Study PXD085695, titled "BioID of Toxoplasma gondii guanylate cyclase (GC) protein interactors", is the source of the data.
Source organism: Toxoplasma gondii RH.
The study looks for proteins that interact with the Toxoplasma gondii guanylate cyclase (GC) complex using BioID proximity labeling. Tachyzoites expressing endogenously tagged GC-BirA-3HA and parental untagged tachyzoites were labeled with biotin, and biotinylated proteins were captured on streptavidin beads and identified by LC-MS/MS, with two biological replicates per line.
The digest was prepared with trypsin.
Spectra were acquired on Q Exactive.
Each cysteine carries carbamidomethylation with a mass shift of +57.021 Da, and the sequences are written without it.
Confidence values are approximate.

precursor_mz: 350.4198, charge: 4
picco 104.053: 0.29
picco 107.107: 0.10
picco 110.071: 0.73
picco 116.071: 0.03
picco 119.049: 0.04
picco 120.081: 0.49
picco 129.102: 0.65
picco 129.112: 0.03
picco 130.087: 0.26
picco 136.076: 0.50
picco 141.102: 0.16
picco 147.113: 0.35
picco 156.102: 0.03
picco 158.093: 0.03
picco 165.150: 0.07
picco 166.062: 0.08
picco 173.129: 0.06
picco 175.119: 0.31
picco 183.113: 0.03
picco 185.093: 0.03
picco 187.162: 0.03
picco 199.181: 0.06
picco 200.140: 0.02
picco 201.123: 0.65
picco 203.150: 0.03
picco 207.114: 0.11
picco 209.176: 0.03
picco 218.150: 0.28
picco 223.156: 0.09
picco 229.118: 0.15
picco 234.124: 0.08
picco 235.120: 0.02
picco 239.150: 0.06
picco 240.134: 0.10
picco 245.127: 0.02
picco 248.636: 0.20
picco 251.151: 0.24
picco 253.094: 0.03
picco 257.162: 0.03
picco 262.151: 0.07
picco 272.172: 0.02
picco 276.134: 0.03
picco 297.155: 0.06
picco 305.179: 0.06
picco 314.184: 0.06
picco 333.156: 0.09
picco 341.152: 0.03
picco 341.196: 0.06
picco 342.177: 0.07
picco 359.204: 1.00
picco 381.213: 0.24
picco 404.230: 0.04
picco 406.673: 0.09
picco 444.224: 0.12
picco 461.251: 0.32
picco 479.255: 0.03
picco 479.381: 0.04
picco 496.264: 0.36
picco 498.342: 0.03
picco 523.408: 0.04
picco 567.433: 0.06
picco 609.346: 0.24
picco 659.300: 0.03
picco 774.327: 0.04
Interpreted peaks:
104.053	imm. M
110.071	imm. H
120.081	imm. F
129.102	y1-H2O
130.087	y1-NH3
136.076	imm. Y
147.113	y1
200.140	y2-H2O
201.123	y2-NH3
218.150	y2
229.118	int. DL
253.094	int. DH
381.213	y3
444.224	y7(2+)
659.300	b5
774.327	b6
Candidate: MDHKFDLMYAK
Estimated confidence: secure, 99%
PTMs: none
Chemical formula: C63H95N15O17S2
Monoisotopic mass: 1397.6472 Da
Bond coverage: 6 of 10
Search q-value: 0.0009
Source protein: Tubulin alpha chain (P10873)
Location: 391-401
Measured neutral mass: 1397.650 Da
Residues whose order the peaks leave open: M1-K4, L7-M8
Another precursor seems to contribute: KQFGVDILHPSR, charge 4, m/z 349.95; its peaks: y1 175.119, b2 257.162, y2 262.151, y3 359.204, b3 404.230, b4 461.251, y4 496.264, y5 609.346